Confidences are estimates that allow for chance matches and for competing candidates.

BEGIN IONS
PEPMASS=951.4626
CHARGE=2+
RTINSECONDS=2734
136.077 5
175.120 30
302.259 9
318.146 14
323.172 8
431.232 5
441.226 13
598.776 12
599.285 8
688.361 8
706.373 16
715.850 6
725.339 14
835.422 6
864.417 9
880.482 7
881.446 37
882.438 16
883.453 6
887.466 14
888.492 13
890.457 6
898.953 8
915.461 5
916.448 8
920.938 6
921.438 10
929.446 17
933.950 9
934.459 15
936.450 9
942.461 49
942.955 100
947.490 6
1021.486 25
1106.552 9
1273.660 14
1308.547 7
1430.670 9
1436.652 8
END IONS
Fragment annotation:
ion	m/z
y1	175.12
b3-18	318.15
b4-18	431.23
y10(2+)	598.78
b6-18	688.36
b6	706.37
y6	725.34
b7	835.42
b15(2+)	864.42
y7	881.45
p-18(2+)	942.46
p-17(2+)	942.96
b9	1021.49
y11-17	1308.55
y12-17	1436.65
Top candidate: FTSIKEEADRFSAAC(pam)R, probability 35%
Measured neutral mass: 1900.911 Da

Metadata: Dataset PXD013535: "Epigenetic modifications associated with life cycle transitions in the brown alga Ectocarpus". The specimen is from Ectocarpus siliculosus. Sample conditions: strain: Ec32; material: histones from isolated nuclei; extract: acid-extracted histones, SDS-PAGE gel band, protease digest. The peptides come from proteins digested with trypsin. MS instrument: Q Exactive HF-X | fragmentation: HCD.